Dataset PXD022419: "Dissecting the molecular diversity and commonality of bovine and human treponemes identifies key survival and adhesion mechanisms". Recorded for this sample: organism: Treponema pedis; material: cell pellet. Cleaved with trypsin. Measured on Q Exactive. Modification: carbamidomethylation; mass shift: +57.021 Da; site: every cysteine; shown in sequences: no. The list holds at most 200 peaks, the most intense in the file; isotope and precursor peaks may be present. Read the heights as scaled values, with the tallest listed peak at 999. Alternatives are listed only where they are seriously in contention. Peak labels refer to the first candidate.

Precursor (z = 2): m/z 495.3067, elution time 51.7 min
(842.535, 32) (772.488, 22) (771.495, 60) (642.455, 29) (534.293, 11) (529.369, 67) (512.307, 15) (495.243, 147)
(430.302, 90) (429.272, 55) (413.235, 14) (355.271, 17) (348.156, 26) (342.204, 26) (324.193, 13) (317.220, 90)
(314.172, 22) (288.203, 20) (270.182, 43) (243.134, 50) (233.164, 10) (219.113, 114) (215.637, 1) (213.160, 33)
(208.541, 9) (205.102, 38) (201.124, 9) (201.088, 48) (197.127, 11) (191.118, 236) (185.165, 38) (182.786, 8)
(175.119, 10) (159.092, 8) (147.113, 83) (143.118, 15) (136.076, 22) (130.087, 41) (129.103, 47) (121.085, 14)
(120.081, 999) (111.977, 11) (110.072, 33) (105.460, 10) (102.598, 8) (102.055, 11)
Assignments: 102.055 [imm. E] | 120.081 [imm. F] | 121.085 [imm. F M+1] | 129.103 [y1-H2O] | 130.087 [y1-NH3] | 147.113 [y1] | 185.165 [internal IV-CO] | 191.118 [a2] | 201.088 [internal AE] | 213.160 [internal IV] | 219.113 [b2] | 243.134 [internal EI] | 270.182 [internal VLG] | 314.172 [internal AEI] | 317.220 [y3] | 324.193 [internal EIV-H2O] | 342.204 [internal EIV] | 348.156 [b3] | 430.302 [y4] | 529.369 [y5] | 642.455 [y6] | 771.495 [y7] | 842.535 [y8]
Peptide call: FAEIVLGIK
Certainty: very high, 99%
Formula: C48H80N10O12; Calculated mass: 988.5957 Da; Bonds covered: 7 of 8; From protein: Sodium:alanine symporter family protein (agcS, S5ZYR9); Position in protein: 113-121; Measured neutral mass: 988.599 Da; Residues whose order the peaks leave open: G7-I8